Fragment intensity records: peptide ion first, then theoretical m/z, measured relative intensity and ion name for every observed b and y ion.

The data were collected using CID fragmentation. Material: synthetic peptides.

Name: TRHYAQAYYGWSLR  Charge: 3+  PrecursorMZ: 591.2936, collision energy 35
175.1190;5 <y1>,
188.1212;1 <y3++>,
198.1111;1 <b3++>,
258.1561;6 <b2>,
281.1608;2 <y4++>,
288.2030;4 <y2>,
309.6715;2 <y5++>,
315.1613;5 <b5++>,
375.2350;13 <y3>,
379.1906;35 <b6++>,
391.2032;9 <y6++>,
395.2150;7 <b3>,
414.7092;85 <b7++>,
472.7349;11 <y7++>,
496.2408;100 <b8++>,
508.2534;3 <y8++>,
558.2783;24 <b4>,
561.3143;30 <y4>,
572.2827;35 <y9++>,
577.7725;84 <b9++>,
606.2833;25 <b10++>,
618.3358;78 <y5>,
629.3154;15 <b5>,
689.3329;3 <y11++>,
699.3229;9 <b11++>,
757.3740;12 <b6>,
781.3992;69 <y6>,
799.3810;4 <b13++>,
828.4111;16 <b7>,
944.4625;26 <y7>,
991.4744;11 <b8>,
1015.4996;18 <y8>,
1143.5582;2 <y9>,
1154.5377;1 <b9>,
1211.5592;2 <b10>,
1214.5953;1 <y10>

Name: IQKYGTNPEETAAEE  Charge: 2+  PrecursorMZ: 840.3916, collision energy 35
242.1499;3 <b2>,
277.1030;3 <y2>,
348.1401;5 <y3>,
370.2449;5 <b3>,
403.2138;1 <b7++>,
419.1772;3 <y4>,
516.2615;1 <b9++>,
520.2249;9 <y5>,
533.3082;13 <b4>,
590.3297;4 <b5>,
631.3066;3 <b11++>,
649.2675;10 <y6>,
666.8251;5 <b12++>,
691.3774;14 <b6>,
702.3437;12 <b13++>,
719.8203;5 <y13++>,
766.8650;62 <b14++>,
778.3101;2 <y7>,
783.8495;11 <y14++>,
805.4203;79 <b7>,
875.3629;100 <y8>,
902.4730;3 <b8>,
989.4058;13 <y9>,
1031.5156;13 <b9>,
1090.4535;3 <y10>,
1147.4750;15 <y11>,
1160.5582;27 <b10>,
1261.6060;15 <b11>,
1310.5383;28 <y12>,
1332.6431;24 <b12>,
1403.6802;28 <b13>,
1438.6333;32 <y13>,
1532.7228;1 <b14>,
1566.6918;1 <y14>

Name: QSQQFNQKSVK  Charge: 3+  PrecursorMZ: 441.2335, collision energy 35
147.1128;7 <y1>,
167.1103;1 <y3++>,
216.0979;3 <b2>,
231.1577;4 <y4++>,
246.1812;2 <y2>,
295.1870;6 <y5++>,
333.2133;9 <y3>,
344.1565;13 <b3>,
352.2085;59 <y6++>,
425.7427;100 <y7++>,
461.3082;5 <y4>,
472.2150;2 <b4>,
489.7720;48 <y8++>,
495.2436;3 <b8++>,
538.7596;8 <b9++>,
553.8013;18 <y9++>,
588.2938;21 <b10++>,
589.3668;10 <y5>,
597.3173;21 <y10++>,
619.2834;3 <b5>,
703.4097;1 <y6>,
850.4781;1 <y7>,
861.3849;1 <b7>,
1106.5953;1 <y9>

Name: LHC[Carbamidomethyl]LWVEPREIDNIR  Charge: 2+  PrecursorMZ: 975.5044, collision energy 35
288.2030;1 <y2>,
402.2459;81 <y3>,
411.1809;17 <b3>,
458.2540;1 <y7++>,
506.7803;7 <y8++>,
517.2729;5 <y4>,
518.2577;1 <b8++>,
524.2650;9 <b4>,
571.3016;1 <y9++>,
596.3082;1 <b9++>,
620.8359;1 <y10++>,
630.3569;18 <y5>,
710.3443;16 <b5>,
713.8755;3 <y11++>,
717.3715;1 <b11++>,
759.3995;11 <y6>,
770.4175;11 <y12++>,
774.8850;2 <b12++>,
809.4127;24 <b6>,
831.9065;3 <b13++>,
850.4329;16 <y13++>,
888.4485;6 <b14++>,
915.5007;2 <y7>,
918.9623;8 <y14++>,
938.4553;58 <b7>,
1012.5534;85 <y8>,
1035.5081;1 <b8>,
1141.5961;4 <y9>,
1191.6091;4 <b9>,
1240.6644;4 <y10>,
1320.6517;12 <b10>,
1426.7438;3 <y11>,
1433.7358;3 <b11>,
1539.8278;1 <y12>,
1548.7628;100 <b12>,
1662.8057;5 <b13>,
1699.8584;1 <y13>,
1775.8898;8 <b14>

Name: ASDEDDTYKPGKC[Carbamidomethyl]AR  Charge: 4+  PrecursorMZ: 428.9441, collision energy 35
159.0764;58 <b2>,
175.1190;3 <y1>,
203.5970;9 <y3++>,
230.1235;1 <y6+++>,
246.1561;4 <y2>,
274.1034;6 <b3>,
296.1552;1 <y5++>,
327.1762;2 <y8+++>,
344.6816;16 <y6++>,
360.8588;34 <y9+++>,
399.2011;33 <y10+++>,
403.1460;6 <b4>,
406.1867;10 <y3>,
408.7291;23 <y7++>,
436.5298;1 <b12+++>,
437.5434;17 <y11+++>,
480.5576;100 <y12+++>,
489.8734;1 <b13+++>,
490.2607;23 <y8++>,
513.2065;65 <b9++>,
513.5524;65 <b14+++>,
518.1729;10 <b5>,
534.2817;24 <y4>,
540.7845;29 <y9++>,
561.7329;1 <b10++>,
590.2437;2 <b11++>,
591.3032;1 <y5>,
598.2980;24 <y10++>,
633.1998;5 <b6>,
654.2911;2 <b12++>,
655.8115;81 <y11++>,
688.3559;4 <y6>,
720.3328;17 <y12++>,
734.2475;1 <b7>,
734.3065;1 <b13++>,
777.8463;1 <y13++>,
816.4509;1 <y7>,
897.3109;1 <b8>,
1025.4058;1 <b9>

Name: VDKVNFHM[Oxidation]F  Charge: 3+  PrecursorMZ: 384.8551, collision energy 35
166.0863;2 <y1>,
172.1024;1 <b3++>,
215.1026;2 <b2>,
278.6581;1 <b5++>,
299.1281;1 <y4++>,
313.1216;3 <y2>,
343.1976;1 <b3>,
352.1923;1 <b6++>,
356.1496;1 <y5++>,
405.6838;1 <y6++>,
420.7218;3 <b7++>,
442.2660;1 <b4>,
450.1806;1 <y3>,
469.7313;13 <y7++>,
494.2395;4 <b8++>,
527.2448;100 <y8++>,
556.3090;1 <b5>,
597.2490;1 <y4>,
703.3774;1 <b6>,
711.2919;1 <y5>,
810.3604;1 <y6>,
840.4363;1 <b7>

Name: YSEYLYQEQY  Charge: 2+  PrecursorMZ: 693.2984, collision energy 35
251.1026;1 <b2>,
310.1397;14 <y2>,
380.1452;5 <b3>,
439.1823;12 <y3>,
543.2086;8 <b4>,
567.2409;96 <y4>,
656.2926;71 <b5>,
730.3043;75 <y5>,
819.3560;100 <b6>,
843.3883;15 <y6>,
947.4146;21 <b7>,
1006.4517;7 <y7>,
1076.4572;12 <b8>,
1135.4943;1 <y8>,
1204.5157;16 <b9>